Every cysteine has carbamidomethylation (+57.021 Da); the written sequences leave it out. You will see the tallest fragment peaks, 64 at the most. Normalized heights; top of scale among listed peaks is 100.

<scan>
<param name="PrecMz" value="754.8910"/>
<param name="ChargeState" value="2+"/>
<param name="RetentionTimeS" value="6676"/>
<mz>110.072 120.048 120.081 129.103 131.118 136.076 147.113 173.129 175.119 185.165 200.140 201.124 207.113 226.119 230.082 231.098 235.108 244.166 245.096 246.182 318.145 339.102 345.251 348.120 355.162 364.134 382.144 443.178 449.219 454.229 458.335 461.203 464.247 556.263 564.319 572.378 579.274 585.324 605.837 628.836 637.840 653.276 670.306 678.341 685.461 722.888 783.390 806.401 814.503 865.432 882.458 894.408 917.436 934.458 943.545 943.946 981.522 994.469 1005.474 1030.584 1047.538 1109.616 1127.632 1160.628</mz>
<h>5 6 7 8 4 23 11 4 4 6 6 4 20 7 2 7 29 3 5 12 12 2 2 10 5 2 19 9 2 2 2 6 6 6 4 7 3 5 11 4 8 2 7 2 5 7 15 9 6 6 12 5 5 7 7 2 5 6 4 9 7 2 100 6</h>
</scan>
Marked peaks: 147.113 = y1+, 246.182 = y2+, 345.251 = y3+, 458.335 = y4+, 572.378 = y5+, 685.461 = y6+, 814.503 = y7+, 943.545 = y8+, 1030.584 = y9+, 1127.632 = y10+, 564.319 = y10++, 637.840 = y11++, 235.108 = b2+, 382.144 = b3+, 129.103 = y1-H2O+, 1109.616 = y10-H2O+, 605.837 = y11-CH4SO++, 628.836 = y11-H2O++, 318.145 = b3-CH4SO+, 364.134 = b3-H2O+, 207.113 = a2+, 722.888 = precursor-CH4SO++, 245.096 = int. M[Oxidation]P, 443.178 = int. PSEE, 556.263 = int. PSEEI, 670.306 = int. PSEEIN, 136.076 = imm. Y
ID: AYM[Oxidation]PSEEINLVVK [99%]
Modifications: oxidation on M3 | Molecular formula: C67H109N15O22S | Mass error: +5.4 ppm | Bond coverage: 11 of 12 | From protein: Alpha-2-macroglobulin-like protein 1 (A2ML1, A8K2U0) | Order not shown by the fragments: A1-Y2

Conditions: Biological source: Homo sapiens. Conditions of this sample: material: stimulated saliva; extract: LysC and trypsin digest; method: nano-LC C18 reversed phase, Q Exactive HF, top12 DDA HCD. Peptide fragmentation: HCD.